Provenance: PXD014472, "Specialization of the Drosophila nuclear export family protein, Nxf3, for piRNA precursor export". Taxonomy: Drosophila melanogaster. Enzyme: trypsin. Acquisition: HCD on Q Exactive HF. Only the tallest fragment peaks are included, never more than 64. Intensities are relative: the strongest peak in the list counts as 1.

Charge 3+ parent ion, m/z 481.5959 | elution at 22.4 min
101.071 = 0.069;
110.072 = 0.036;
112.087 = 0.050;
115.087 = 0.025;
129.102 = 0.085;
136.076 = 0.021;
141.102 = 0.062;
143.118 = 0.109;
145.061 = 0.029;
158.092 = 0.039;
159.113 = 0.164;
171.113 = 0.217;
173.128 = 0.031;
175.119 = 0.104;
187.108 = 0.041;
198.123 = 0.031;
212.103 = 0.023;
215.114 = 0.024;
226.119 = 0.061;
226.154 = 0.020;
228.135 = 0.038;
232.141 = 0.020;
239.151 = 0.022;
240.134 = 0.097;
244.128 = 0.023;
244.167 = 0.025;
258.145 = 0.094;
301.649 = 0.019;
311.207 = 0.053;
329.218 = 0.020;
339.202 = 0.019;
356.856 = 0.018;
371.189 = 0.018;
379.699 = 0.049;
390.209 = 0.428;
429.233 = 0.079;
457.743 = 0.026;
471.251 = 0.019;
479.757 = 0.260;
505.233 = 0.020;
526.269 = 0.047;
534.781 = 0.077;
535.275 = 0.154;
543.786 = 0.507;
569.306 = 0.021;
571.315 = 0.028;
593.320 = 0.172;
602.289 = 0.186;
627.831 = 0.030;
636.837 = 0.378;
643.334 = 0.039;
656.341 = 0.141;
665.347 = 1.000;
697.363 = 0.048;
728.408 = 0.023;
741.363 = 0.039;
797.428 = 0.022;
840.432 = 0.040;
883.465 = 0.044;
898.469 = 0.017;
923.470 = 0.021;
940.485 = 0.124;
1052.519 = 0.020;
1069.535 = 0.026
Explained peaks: y1 +R (175.119), y2 +G (232.141), y4 +GT (390.209), y5 +D (505.233), y6 +P (602.289), y6(2+) (301.649), y7(2+) +R (379.699), y8(2+) +V (429.233), y9(2+) +T (479.757), y10(2+) +Q (543.786), y11(2+) +V (593.320), y12(2+) +S (636.837), y13(2+) +G (665.347), b2 +LG (171.113), b3 +S (258.145), y1-NH3 (158.092), y2-NH3 (215.114), y7-NH3 (741.363), y7-NH3(2+) (371.189), y8-NH3 (840.432), y10-NH3 (1069.535), y10-H2O(2+) (534.781), y10-NH3(2+) (535.275), y12-H2O(2+) (627.831), y13-H2O(2+) (656.341), b3-H2O (240.134), b4-H2O (339.202), a2 (143.118), int. GS (145.061), int. SV-CO (159.113), int. SV (187.108), int. GSV-H2O (226.119), int. VQ (228.135), int. GSV (244.128), Q immonium (101.071), R-NH3 immonium (112.087)
Proposed sequence: LGSVQTVRPDGTGR
Reliability: 0.99
Modifications: none
Monoisotopic mass: 1441.7637 Da
Precursor mass error: +1.5 ppm
Intensity explained: 83%
Bond coverage: 12 of 13
Stretches of unproven order: G11-T12